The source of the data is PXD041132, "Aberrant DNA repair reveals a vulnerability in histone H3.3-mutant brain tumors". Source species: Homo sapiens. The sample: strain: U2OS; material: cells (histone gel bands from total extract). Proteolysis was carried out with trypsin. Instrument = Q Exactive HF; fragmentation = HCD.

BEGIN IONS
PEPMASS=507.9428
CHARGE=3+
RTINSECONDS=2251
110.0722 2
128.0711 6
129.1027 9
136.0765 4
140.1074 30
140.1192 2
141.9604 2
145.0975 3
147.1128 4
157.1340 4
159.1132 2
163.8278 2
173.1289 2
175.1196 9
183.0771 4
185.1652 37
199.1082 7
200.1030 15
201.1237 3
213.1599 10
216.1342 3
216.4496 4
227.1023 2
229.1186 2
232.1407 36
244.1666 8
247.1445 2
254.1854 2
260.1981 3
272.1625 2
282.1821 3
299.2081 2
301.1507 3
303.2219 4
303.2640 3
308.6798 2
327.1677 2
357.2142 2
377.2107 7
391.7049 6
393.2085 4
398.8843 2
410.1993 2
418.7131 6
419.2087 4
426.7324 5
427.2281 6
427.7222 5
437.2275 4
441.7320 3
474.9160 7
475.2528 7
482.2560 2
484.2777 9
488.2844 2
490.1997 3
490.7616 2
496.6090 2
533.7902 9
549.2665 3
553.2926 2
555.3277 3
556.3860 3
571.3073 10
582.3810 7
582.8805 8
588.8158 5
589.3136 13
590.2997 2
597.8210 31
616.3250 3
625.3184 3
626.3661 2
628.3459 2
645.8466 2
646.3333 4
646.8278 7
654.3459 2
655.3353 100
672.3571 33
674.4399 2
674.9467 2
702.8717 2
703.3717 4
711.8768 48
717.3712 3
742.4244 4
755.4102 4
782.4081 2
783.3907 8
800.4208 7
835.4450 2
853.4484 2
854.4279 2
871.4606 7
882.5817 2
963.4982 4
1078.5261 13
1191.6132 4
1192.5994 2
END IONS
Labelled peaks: immonium H = 110.0722 | y1 = 175.1196 | a2 = 185.1652 | internal-LD-CO = 201.1237 | b2 = 213.1599 | internal-LD = 229.1186 | y2 = 232.1407 | y5 2+ = 308.6798 | y6 2+ = 377.2107 | y9 3+ = 398.8843 | y10 3+ = 437.2275 | y7 2+ = 441.7320 | y8 2+ = 533.7902 | y9-H2O 2+ = 588.8158 | y9-NH3 2+ = 589.3136 | y9 2+ = 597.8210 | b10 2+ = 645.8466 | y10-H2O 2+ = 646.3333 | y10-NH3 2+ = 646.8278 | y10 2+ = 655.3353 | y11-H2O 2+ = 702.8717 | y11-H2O 2+ isotope = 703.3717 | y11 2+ = 711.8768
Candidates:
1) VLDQK(+56.03)EHRLDGR 90%
Modifications: propionylation on K5
Formula: C64H108N22O21
Calculated monoisotopic mass: 1520.8059 Da
Error: +0.4 ppm
Share of listed intensity explained: 49%
Cleavages seen: 9 of 11
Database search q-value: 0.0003
Species: Homo sapiens
Neutral mass: 1520.807 Da
Residues the ladder does not order: R8-D10